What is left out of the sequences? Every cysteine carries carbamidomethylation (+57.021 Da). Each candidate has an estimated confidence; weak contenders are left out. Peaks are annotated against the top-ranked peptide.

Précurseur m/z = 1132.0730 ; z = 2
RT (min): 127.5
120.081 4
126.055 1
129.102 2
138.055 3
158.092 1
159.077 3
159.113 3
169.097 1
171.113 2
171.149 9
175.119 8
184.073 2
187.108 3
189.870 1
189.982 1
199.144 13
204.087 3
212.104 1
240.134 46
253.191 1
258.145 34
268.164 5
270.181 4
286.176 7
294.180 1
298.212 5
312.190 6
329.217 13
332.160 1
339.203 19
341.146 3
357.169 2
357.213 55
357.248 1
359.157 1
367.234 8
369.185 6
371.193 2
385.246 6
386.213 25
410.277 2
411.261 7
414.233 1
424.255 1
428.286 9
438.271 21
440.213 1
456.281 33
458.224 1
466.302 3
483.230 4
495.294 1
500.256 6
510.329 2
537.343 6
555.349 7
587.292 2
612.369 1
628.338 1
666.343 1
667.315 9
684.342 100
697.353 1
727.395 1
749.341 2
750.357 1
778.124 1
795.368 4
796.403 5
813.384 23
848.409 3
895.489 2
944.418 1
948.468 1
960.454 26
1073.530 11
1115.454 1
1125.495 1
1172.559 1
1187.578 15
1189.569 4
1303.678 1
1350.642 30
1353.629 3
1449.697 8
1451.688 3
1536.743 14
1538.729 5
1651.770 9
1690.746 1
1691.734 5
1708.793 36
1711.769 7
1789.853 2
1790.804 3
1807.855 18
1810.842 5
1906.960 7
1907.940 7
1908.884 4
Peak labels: {"y1": 175.119, "y3": 386.213, "y4": 500.256, "y5": 587.292, "y6": 684.342, "y7": 813.384, "y8": 960.454, "y9": 1073.530, "y10": 1187.578, "y11": 1350.642, "y12": 1449.697, "y13": 1536.743, "y14": 1651.770, "y15": 1708.793, "y16": 1807.855, "b2": 159.077, "b3": 258.145, "b4": 357.213, "b5": 456.281, "b6": 555.349, "b7": 612.369, "b8": 727.395, "b13": 1303.678, "y1-NH3": 158.092, "y3-NH3": 369.185, "y4-NH3": 483.230, "y6-NH3": 667.315, "y7-H2O": 795.368, "y16-H2O": 1789.853, "b3-H2O": 240.134, "b4-H2O": 339.203, "b5-H2O": 438.271, "b6-H2O": 537.343, "b10-H2O": 895.489, "a4": 329.217, "a5": 428.286, "internal SV-CO": 159.113, "internal SV-H2O": 169.097, "internal VV-CO": 171.149, "internal SV": 187.108, "internal VV": 199.144, "internal NP": 212.104, "internal SVV-H2O": 268.164, "internal SVV": 286.176, "internal VVV": 298.212, "internal VGDS": 359.157, "internal VVGD": 371.193, "internal SVVV": 385.246, "F immonium": 120.081}
Call: ASVVVVGDSVYNLFEPSNPNR
Confidence in the match: near certain, 99%
Modified residues: none
Theoretical neutral mass: 2262.1281 Da
Explained intensity: 83%
Bond coverage: 18 of 20
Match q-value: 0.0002
From protein: carbonic anhydrase (D9Q98_010108, A0A9D4TNJ7)
Taxon: Chlorella vulgaris
Order not shown by the fragments: A1-S2, P19-N20

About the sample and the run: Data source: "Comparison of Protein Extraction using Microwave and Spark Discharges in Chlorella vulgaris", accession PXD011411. Source species: Chlorella vulgaris. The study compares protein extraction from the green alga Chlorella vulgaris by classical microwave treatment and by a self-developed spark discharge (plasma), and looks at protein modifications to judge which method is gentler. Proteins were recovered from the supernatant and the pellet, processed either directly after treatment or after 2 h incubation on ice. The sample: material: whole cells; treatment: spark discharge; extract: pellet; time: directly processed. Proteins were proteolysed with trypsin. Instrument = Q Exactive; fragmentation = HCD.